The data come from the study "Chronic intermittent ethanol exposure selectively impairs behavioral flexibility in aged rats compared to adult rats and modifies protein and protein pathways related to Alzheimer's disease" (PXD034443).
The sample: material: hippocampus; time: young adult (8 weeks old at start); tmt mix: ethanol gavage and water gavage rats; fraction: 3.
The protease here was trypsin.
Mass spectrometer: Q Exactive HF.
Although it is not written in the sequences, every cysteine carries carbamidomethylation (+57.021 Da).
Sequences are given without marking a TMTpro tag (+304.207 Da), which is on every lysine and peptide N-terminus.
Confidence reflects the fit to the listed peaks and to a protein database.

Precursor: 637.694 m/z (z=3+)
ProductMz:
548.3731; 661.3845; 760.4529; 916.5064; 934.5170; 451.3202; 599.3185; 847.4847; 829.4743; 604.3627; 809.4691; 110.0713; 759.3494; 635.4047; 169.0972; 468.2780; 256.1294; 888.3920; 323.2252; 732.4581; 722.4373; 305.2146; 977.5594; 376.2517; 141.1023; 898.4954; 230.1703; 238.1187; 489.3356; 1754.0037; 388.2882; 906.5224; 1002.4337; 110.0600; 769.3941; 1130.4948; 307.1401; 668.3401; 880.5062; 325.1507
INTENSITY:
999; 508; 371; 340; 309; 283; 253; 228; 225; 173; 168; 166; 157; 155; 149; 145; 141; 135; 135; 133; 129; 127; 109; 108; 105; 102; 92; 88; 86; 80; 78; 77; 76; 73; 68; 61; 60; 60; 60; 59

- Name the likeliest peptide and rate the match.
  ALN(+0.98)GVSSPASSSPK
Probability: 99%
Next best: nothing close

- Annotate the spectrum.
  y1 451.3202 | y2 548.3731 | y3 635.4047 | y4 722.4373 | y5 809.4691 | y6 880.5062 | y7 977.5594 | b1 376.2517 | b2 489.3356 | b3 604.3627 | b4 661.3845 | b5 760.4529 | b6 847.4847 | b7 934.5170 | b6-H2O 829.4743 | b7-H2O 916.5064 | a5 732.4581 | a7 906.5224 | internal PA-CO 141.1023 | internal PA 169.0972 | internal SPA-H2O 238.1187 | internal SPA 256.1294 | whole tag 305.2146

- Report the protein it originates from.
  Protein phosphatase 1 regulatory subunit (Ppp1r12c, A0A0G2K4R1), residues 397 to 410.

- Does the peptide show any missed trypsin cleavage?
  It has none.